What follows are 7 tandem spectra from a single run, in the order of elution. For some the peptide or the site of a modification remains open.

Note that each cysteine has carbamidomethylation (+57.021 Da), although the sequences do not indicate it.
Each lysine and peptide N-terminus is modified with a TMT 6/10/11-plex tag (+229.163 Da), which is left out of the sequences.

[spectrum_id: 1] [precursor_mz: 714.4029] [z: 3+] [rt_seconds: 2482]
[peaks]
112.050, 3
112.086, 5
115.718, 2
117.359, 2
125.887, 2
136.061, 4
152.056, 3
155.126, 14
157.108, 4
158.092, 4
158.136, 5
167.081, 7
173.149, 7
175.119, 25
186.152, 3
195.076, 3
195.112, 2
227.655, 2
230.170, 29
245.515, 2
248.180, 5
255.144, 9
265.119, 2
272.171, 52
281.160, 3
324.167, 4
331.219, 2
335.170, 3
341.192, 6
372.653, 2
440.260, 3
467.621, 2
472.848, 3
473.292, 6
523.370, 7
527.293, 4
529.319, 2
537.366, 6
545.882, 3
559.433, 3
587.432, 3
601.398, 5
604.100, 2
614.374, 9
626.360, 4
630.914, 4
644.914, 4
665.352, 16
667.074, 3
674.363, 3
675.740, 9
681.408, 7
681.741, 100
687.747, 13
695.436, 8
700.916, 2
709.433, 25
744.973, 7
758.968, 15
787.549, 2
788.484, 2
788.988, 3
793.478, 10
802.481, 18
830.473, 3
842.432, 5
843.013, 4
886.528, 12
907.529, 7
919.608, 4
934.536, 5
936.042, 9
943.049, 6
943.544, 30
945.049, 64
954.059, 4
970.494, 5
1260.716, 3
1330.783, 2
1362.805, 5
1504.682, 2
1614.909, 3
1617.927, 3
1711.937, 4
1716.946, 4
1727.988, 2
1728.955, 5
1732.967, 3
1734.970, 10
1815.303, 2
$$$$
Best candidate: KKEQSEVSVS[Phospho]PR
Confidence in the match: firm, 98%
PTMs: phosphorylation on S10; Calculated monoisotopic mass: 2140.1862 Da; Mass error: +0.3 ppm; Measured neutral mass: 2140.187 Da
Fragment ions: 681.741 is precursor-H3PO4^3 | 272.171 is y2 | 230.170 is intact tag | 709.433 is b6^2 | 175.119 is y1 | 802.481 is b8^2 | 758.968 is b7^2 | 886.528 is b10-H3PO4^2 | 793.478 is b8-H2O^2 | 255.144 is y2-NH3 | 341.192 is y3-H3PO4 | 537.366 is b3^2 | 970.494 is y9-H3PO4 | 842.432 is y8-H3PO4 | 601.398 is b4^2 | 112.086 is immonium R-NH3 | 158.092 is y1-NH3 | 527.293 is y5-H3PO4 | 626.360 is y6-H3PO4 | 157.108 is y1-H2O | 843.013 is b9-H2O^2 | 644.914 is b5^2 | 587.432 is b1 | 559.433 is a1 | 440.260 is y4-H3PO4 | 472.848 is b2^2 | 700.916 is b6-NH3^2

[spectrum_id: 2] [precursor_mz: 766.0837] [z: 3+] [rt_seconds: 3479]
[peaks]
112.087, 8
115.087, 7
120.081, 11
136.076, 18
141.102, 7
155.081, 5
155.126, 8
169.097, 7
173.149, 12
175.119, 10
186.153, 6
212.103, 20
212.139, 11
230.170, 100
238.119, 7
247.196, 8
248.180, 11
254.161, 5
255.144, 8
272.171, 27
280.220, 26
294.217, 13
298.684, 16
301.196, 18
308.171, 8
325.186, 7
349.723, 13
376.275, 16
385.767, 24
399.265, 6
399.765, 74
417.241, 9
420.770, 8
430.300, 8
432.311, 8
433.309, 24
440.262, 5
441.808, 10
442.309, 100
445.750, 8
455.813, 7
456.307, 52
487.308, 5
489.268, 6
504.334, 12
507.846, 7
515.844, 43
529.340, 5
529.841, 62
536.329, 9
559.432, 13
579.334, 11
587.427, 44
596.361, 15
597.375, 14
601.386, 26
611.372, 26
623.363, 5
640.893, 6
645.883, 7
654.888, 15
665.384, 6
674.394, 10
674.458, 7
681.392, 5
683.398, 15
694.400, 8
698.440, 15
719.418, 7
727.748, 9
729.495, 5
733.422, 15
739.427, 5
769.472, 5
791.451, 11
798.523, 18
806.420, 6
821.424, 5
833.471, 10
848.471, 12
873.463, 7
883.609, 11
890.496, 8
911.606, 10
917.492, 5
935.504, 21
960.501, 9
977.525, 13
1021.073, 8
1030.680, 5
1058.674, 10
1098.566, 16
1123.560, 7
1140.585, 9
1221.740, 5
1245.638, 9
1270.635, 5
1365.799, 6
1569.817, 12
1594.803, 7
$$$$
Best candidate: KPNIFYSGPAS[Phospho]PARPR
Confidence in the match: firm, 99%
PTMs: phosphorylation on S11; Calculated monoisotopic mass: 2295.2295 Da; Mass error: -0.1 ppm; Measured neutral mass: 2295.229 Da
Fragment ions: 230.170 is intact tag | 399.765 is b3^2 | 529.841 is b5^2 | 456.307 is b4^2 | 587.427 is b1 | 272.171 is y2 | 611.372 is b6^2 | 212.103 is internal PN | 798.523 is b3 | 136.076 is immonium Y | 298.684 is y5^2 | 654.888 is b7^2 | 596.361 is y5 | 733.422 is precursor-H3PO4^3 | 683.398 is b8^2 | 977.525 is y10-H3PO4 | 559.432 is a1 | 294.217 is b1^2 | 883.609 is a4 | 579.334 is y5-NH3 | 120.081 is immonium F | 175.119 is y1 | 911.606 is b4 | 1058.674 is b5 | 833.471 is y8-H3PO4 | 674.394 is b8-H2O^2 | 417.241 is y8-H3PO4^2 | 1140.585 is y11-H3PO4 | 445.750 is y9-H3PO4^2 | 890.496 is y9-H3PO4 | 112.087 is immonium R-NH3 | 255.144 is y2-NH3 | 645.883 is b7-H2O^2 | 141.102 is internal PA-CO | 169.097 is internal PA | 325.186 is internal PNI | 806.420 is y15-H3PO4^2 | 1365.799 is b8 | 665.384 is y6-H3PO4 | 489.268 is y10-H3PO4^2 | 1221.740 is b6 | 155.081 is internal GP | 254.161 is y2-H2O | 1030.680 is a5

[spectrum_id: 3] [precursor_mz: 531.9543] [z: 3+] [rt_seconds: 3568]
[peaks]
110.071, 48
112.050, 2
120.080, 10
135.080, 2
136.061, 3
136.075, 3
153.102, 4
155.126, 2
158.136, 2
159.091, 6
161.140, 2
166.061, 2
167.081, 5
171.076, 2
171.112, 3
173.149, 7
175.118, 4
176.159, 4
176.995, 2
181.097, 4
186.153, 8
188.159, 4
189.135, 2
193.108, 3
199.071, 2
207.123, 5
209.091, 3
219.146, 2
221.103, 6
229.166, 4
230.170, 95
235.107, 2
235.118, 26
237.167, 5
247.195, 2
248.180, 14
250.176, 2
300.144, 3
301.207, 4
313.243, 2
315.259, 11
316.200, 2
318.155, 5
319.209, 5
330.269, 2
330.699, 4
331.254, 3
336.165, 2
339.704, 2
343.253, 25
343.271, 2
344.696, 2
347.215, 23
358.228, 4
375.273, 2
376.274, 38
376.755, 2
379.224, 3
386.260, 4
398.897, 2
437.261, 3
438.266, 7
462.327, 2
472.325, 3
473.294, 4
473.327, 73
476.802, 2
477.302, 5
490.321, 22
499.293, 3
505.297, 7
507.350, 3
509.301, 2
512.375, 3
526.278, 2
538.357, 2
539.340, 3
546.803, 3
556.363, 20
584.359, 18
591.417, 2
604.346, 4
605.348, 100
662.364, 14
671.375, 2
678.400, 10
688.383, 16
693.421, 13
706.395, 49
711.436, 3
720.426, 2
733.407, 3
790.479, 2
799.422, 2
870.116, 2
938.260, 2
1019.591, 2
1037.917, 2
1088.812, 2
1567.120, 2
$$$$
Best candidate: LFDTPHT[Phospho]PK
Confidence in the match: firm, 99%
PTMs: phosphorylation on T7; Calculated monoisotopic mass: 1592.8369 Da; Mass error: +2.6 ppm; Measured neutral mass: 1592.841 Da
Fragment ions: 605.348 is b3 | 230.170 is intact tag | 473.327 is y2 | 706.395 is b4 | 110.071 is immonium H | 376.274 is y1 | 235.118 is internal PH | 343.253 is b1 | 347.215 is y4-H3PO4^2 | 490.321 is b2 | 556.363 is y3-H3PO4 | 688.383 is b4-H2O | 693.421 is y4-H3PO4 | 315.259 is a1 | 678.400 is a4 | 120.080 is immonium F | 318.155 is internal TPH-H2O | 237.167 is y2^2 | 207.123 is internal PH-CO | 499.293 is precursor-H3PO4^3 | 462.327 is a2 | 790.479 is y5-H3PO4 | 336.165 is internal TPH | 526.278 is precursor-NH3^3

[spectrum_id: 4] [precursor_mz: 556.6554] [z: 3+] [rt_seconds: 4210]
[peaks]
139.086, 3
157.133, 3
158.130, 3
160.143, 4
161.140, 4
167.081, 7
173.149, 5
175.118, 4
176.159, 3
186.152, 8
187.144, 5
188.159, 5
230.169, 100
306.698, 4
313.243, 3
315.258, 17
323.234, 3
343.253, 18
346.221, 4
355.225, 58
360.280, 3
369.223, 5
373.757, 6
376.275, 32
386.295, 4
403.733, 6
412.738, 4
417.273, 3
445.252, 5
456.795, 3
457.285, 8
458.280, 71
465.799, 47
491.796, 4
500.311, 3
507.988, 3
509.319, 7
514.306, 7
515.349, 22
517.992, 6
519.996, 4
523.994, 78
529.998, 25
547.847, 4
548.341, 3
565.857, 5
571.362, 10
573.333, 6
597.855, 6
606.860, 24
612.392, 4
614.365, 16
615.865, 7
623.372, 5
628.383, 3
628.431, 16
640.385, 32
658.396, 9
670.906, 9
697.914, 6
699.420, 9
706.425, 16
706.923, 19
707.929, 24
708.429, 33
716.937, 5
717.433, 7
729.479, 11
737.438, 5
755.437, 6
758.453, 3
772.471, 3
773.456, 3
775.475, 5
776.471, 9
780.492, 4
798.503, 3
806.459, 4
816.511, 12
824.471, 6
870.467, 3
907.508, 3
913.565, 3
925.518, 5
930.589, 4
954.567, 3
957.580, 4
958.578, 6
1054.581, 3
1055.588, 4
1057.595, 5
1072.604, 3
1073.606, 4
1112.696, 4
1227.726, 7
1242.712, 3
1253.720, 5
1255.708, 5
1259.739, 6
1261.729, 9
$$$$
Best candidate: IDIS[Phospho]PSTLRK
Confidence in the match: firm, 99%
PTMs: phosphorylation on S4; Calculated monoisotopic mass: 1666.9425 Da; Mass error: +1.1 ppm; Measured neutral mass: 1666.944 Da
Fragment ions: 230.169 is intact tag | 523.994 is precursor-H3PO4^3 | 458.280 is b2 | 465.799 is y6^2 | 376.275 is y1 | 640.385 is b4-H3PO4 | 515.349 is y2-NH3 | 343.253 is b1 | 315.258 is a1 | 628.431 is y3-NH3 | 614.365 is y9-H3PO4^2 | 816.511 is y5-NH3 | 729.479 is y4-NH3 | 571.362 is b3 | 457.285 is y6-NH3^2 | 1227.726 is y9-H3PO4 | 373.757 is y4^2 | 824.471 is b6-H3PO4 | 597.855 is b9-H3PO4^2 | 737.438 is b5-H3PO4 | 925.518 is b7-H3PO4 | 930.589 is y6 | 1112.696 is y8-H3PO4 | 323.234 is y3^2 | 417.273 is y5^2 | 913.565 is y6-NH3 | 500.311 is y7-H3PO4^2 | 456.795 is y6-H2O^2

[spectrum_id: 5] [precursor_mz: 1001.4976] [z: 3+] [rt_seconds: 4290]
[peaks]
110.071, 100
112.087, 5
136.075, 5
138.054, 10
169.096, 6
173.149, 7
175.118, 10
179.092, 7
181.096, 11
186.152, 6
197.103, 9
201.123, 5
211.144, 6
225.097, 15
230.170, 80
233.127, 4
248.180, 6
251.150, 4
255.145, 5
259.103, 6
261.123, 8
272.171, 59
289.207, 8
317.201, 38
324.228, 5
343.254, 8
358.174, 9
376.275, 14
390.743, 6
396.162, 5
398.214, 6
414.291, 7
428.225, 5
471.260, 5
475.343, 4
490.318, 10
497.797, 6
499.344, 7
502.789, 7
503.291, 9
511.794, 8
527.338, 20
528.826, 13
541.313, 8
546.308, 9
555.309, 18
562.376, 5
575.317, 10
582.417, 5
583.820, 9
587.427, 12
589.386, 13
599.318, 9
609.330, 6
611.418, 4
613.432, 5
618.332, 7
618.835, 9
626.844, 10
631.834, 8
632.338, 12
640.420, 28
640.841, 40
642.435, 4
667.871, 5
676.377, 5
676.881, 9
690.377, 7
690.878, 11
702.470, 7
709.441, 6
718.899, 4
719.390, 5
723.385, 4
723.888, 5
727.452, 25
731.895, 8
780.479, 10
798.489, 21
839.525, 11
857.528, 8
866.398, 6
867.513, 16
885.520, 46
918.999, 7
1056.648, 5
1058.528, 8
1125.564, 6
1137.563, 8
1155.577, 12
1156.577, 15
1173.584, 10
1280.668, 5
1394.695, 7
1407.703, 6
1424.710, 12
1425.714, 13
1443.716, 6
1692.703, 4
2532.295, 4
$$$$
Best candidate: SPLLSASHSGNVTPTAPPYLQESS[Phospho]PR
Confidence in the match: fair, 75%
Lower-ranked matches: SPLLSASHSGNVT[Phospho]PTAPPYLQESSPR (speculative, 10%); SPLLSASHSGNVTPTAPPYLQES[Phospho]SPR (speculative, 10%)
Measured neutral mass: 3001.471 Da
Fragment ions (first sequence): 110.071 is immonium H | 230.170 is intact tag | 272.171 is y2 | 885.520 is b7 | 640.841 is b11^2 | 317.201 is b1 | 640.420 is b4 | 727.452 is b5 | 798.489 is b6 | 527.338 is b3 | 555.309 is b9^2 | 867.513 is b7-H2O | 225.097 is internal SH | 1156.577 is y10-H3PO4 M+1 | 1425.714 is y13-H3PO4 M+1 | 1424.710 is y13-H3PO4 | 1155.577 is y10-H3PO4 | 632.338 is b11-H2O^2 M+1 | 690.878 is b12^2 M+1 | 175.118 is y1 | 780.479 is b6-H2O | 583.820 is b10^2 | 599.318 is internal PPYLQ | 197.103 is internal SH-CO | 358.174 is internal PPY | 546.308 is b9-H2O^2 | 511.794 is b8^2 | 631.834 is b11-H2O^2 | 289.207 is a1 | 731.895 is b13-H2O^2 | 857.528 is a7 | 1058.528 is y9-H3PO4 | 261.123 is internal PY | 499.344 is a3 | 690.377 is b12^2 | 502.789 is b8-H2O^2 | 709.441 is b5-H2O | 211.144 is internal PL | 259.103 is internal SGN | 169.096 is internal AP | 471.260 is internal PPYL | 396.162 is internal HSGN | 201.123 is internal LS | 1280.668 is b11 | 112.087 is immonium R-NH3 | 136.075 is immonium Y | 324.228 is internal PLL | 255.145 is y2-NH3 | 428.225 is y4-H3PO4 | 233.127 is internal PY-CO

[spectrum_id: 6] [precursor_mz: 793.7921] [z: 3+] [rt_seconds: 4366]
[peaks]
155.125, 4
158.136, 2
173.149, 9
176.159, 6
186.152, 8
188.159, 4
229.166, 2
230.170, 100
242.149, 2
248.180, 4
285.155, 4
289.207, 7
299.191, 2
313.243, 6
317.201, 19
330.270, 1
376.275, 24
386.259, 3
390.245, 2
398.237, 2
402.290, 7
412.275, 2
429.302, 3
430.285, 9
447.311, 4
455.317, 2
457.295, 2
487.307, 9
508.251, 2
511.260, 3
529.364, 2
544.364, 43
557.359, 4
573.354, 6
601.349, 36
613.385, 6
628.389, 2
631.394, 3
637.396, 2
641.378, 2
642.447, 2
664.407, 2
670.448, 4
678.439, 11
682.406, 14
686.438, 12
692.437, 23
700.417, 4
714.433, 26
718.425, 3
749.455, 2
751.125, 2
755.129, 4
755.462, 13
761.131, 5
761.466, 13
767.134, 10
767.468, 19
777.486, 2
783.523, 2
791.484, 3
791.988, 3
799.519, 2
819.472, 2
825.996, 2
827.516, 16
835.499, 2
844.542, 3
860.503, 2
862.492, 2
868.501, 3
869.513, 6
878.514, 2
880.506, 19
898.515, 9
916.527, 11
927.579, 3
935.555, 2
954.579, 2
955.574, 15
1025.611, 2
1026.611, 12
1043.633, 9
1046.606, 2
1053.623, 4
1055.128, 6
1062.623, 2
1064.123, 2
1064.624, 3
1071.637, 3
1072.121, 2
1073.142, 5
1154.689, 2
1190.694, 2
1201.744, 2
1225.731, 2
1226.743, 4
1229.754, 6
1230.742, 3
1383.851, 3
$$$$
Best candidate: SLGNILQAKPT[Phospho]SSPAK
Confidence in the match: fair, 70%
Lower-ranked matches: SLGNILQAKPTS[Phospho]SPAK (speculative, 20%); SLGNILQAKPTSS[Phospho]PAK (speculative, 5%)
Measured neutral mass: 2378.354 Da
Fragment ions (first sequence): 230.170 is intact tag | 544.364 is y3 | 601.349 is b4 | 714.433 is b5 | 376.275 is y1 | 692.437 is b9^2 | 317.201 is b1 | 827.516 is b6 | 955.574 is b7 | 686.438 is a5 | 1026.611 is b8 | 430.285 is b2 | 898.515 is y7-H3PO4 | 487.307 is b3 | 289.207 is a1 | 402.290 is a2 | 613.385 is y4-H2O | 573.354 is a4 | 869.513 is b13-H3PO4^2 | 761.131 is precursor-H3PO4^3 | 285.155 is internal LGN | 447.311 is y2 | 700.417 is y5-H2O | 557.359 is internal QAK | 429.302 is y2-H2O | 927.579 is a7 | 631.394 is y4 | 718.425 is y5 | 799.519 is a6 | 455.317 is internal KP | 412.275 is b2-H2O | 628.389 is y8-H3PO4^2 | 825.996 is b12-H3PO4^2 | 398.237 is internal LGNI | 242.149 is internal LQ

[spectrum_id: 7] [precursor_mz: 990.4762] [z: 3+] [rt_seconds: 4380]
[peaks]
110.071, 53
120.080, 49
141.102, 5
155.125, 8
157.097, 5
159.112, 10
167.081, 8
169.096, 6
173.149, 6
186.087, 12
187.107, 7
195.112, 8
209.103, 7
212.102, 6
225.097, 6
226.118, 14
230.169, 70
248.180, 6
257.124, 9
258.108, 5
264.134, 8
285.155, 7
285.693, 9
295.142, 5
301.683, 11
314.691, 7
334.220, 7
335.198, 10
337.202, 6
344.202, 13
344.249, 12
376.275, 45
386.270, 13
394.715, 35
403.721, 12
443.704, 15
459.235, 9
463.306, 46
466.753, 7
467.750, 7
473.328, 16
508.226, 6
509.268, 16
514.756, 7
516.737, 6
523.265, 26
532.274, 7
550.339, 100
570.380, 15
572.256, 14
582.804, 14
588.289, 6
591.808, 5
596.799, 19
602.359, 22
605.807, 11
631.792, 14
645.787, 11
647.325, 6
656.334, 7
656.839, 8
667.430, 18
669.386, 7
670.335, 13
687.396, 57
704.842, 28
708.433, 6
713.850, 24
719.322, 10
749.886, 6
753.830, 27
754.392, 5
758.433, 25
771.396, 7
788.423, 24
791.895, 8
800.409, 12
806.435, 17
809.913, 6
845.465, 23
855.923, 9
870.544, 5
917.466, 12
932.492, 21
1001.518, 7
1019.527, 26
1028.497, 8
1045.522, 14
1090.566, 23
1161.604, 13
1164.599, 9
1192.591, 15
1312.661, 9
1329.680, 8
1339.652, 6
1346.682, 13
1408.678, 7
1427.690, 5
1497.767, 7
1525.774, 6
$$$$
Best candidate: RFS[Phospho]ADEQFFSVGQAASSSAHSSK
Confidence in the match: firm, 99%
PTMs: phosphorylation on S3; Calculated monoisotopic mass: 2968.4122 Da; Mass error: -1.8 ppm; Measured neutral mass: 2968.407 Da
Fragment ions: 550.339 is y3 | 230.169 is intact tag | 687.396 is y4 | 110.071 is immonium H | 120.080 is immonium F | 463.306 is y2 | 376.275 is y1 | 394.715 is b5-H3PO4^2 | 753.830 is b10-H2O^2 | 523.265 is b7-H3PO4^2 | 1019.527 is y8 | 758.433 is y5 | 788.423 is b5-H3PO4 | 713.850 is b10-H3PO4^2 | 845.465 is y6 | 1090.566 is y9 | 602.359 is b3-H3PO4 | 932.492 is y7 | 596.799 is b8-H3PO4^2 | 1192.591 is b8-H3PO4 | 443.704 is b5^2 | 1045.522 is b7-H3PO4 | 572.256 is b7^2 | 386.270 is b1 | 670.335 is b9-H3PO4^2 | 344.202 is y4^2 | 1161.604 is y10 | 1346.682 is y12 | 186.087 is internal GQ | 917.466 is b6-H3PO4 | 645.787 is b8^2 | 301.683 is b3-H3PO4^2 | 719.322 is b9^2 | 335.198 is y4-H2O^2 | 159.112 is internal SV-CO | 257.124 is internal GQA | 855.923 is b13-H3PO4^2 | 459.235 is b6-H3PO4^2 | 791.895 is b12-H3PO4^2 | 187.107 is internal SV | 1001.518 is y8-H2O | 285.155 is internal VGQ | 466.753 is y7^2 | 669.386 is y4-H2O | 209.103 is internal AH | 1339.652 is b9-H3PO4 | 508.226 is b6^2 | 225.097 is internal HS | 337.202 is b4-H3PO4^2 | 169.096 is internal SV-H2O | 157.097 is internal VG | 258.108 is internal EQ | 295.142 is internal FF

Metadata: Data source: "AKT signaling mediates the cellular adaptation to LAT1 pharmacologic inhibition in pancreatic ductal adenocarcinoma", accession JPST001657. Sample species: Homo sapiens. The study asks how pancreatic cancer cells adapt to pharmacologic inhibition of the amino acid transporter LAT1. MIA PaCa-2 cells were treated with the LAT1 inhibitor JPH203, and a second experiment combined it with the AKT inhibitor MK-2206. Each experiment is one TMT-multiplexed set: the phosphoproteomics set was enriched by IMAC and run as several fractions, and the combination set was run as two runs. For digestion, trypsin was used. The instrument in this experiment was Q Exactive.